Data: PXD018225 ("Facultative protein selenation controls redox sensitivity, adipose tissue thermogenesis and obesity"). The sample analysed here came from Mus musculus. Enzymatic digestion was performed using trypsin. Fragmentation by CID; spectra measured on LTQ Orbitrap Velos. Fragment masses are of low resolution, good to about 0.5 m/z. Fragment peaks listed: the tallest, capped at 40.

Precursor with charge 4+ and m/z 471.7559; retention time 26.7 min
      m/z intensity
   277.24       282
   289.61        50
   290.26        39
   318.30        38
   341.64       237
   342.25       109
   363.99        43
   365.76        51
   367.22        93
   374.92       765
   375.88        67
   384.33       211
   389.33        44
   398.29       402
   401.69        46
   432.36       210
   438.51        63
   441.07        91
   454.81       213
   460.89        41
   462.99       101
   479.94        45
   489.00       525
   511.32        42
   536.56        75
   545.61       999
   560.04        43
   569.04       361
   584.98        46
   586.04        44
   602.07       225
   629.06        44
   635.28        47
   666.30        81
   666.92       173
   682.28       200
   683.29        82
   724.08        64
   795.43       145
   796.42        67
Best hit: [+229.1629]-HADEILLDLGHHER
Confidence: confident
Next best: none
Mods: a TMT 6/10/11-plex tag on the N-terminus
Formula: C79[13C]4H131N24[15N]O25
Error: +4.9 ppm
Bonds covered: 11 of 13
Protein's organism: Mus musculus
Measured neutral mass: 1882.994 Da
Annotation:
m/z 277.24: b3++
m/z 289.61: y4++
m/z 318.30: y5++
m/z 341.64: b4++
m/z 367.22: b1
m/z 374.92: y6++
m/z 398.29: b5++
m/z 432.36: y7++
m/z 441.07: y3
m/z 454.81: b6++
m/z 489.00: y8++
m/z 511.32: b7++
m/z 545.61: y9++
m/z 569.04: b8++
m/z 602.07: y10++
m/z 635.28: y5
m/z 666.30: y11++
m/z 682.28: b4
m/z 683.29: b4 isotope
m/z 724.08: y12++
m/z 795.43: b5
m/z 796.42: b5 isotope